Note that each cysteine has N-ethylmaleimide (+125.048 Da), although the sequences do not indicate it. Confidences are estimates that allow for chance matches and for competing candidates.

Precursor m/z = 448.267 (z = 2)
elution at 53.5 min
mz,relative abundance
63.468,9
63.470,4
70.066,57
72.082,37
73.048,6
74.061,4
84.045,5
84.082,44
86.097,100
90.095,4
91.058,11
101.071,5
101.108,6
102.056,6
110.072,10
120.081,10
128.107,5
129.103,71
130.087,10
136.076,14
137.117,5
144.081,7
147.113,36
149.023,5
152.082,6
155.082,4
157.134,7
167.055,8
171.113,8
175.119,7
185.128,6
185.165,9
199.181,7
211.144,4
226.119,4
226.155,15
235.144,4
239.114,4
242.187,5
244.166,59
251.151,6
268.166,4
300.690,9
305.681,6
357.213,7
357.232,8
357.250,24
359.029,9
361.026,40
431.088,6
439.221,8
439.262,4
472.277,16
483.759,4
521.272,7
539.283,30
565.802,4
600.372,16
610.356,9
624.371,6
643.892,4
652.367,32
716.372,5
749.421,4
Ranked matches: {"[Gln->pyro-Glu]-QAIKDLPK": "99%"}
Mods: cyclisation to pyroglutamate on the N-terminus | Formula: C41H70N10O12 | Backbone bonds with an ion: 6 of 7 | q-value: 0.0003 | Protein match: Apoptosis inhibitor 5 homolog (cass, Q9V431) | Protein's organism: Drosophila melanogaster | Stretches of unproven order: Q1-A2
Labelled peaks:
* 70.07 = imm. P
* 84.05 = a1+
* 84.08 = imm. K-NH3
* 86.10 = imm. L/I
* 101.07 = imm. Q
* 101.11 = imm. K
* 129.10 = y1-H2O+
* 130.09 = y1-NH3+
* 147.11 = y1+
* 155.08 = a2+
* 157.13 = internal AI-CO
* 185.13 = internal AI
* 211.14 = internal LP
* 226.16 = y2-H2O+
* 242.19 = internal IK
* 244.17 = y2+
* 268.17 = a3+
* 300.69 = y5++
* 357.21 = internal IKD
* 357.23 = y6++
* 357.25 = y3+
* 439.26 = precursor-H2O++
* 472.28 = y4+
* 521.27 = b5-H2O+
* 539.28 = b5+
* 600.37 = y5+
* 624.37 = a6+
* 652.37 = b6+
* 749.42 = b7+

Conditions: The specimen is from Drosophila melanogaster. Sample conditions: strain: S2R+; material: cells; silac mix: Hakai knockdown (heavy) vs lacZ control knockdown (light), forward. The protein sample was treated with trypsin for digestion. The peptide ions were fragmented by HCD; the mass spectrometer was Q Exactive Plus.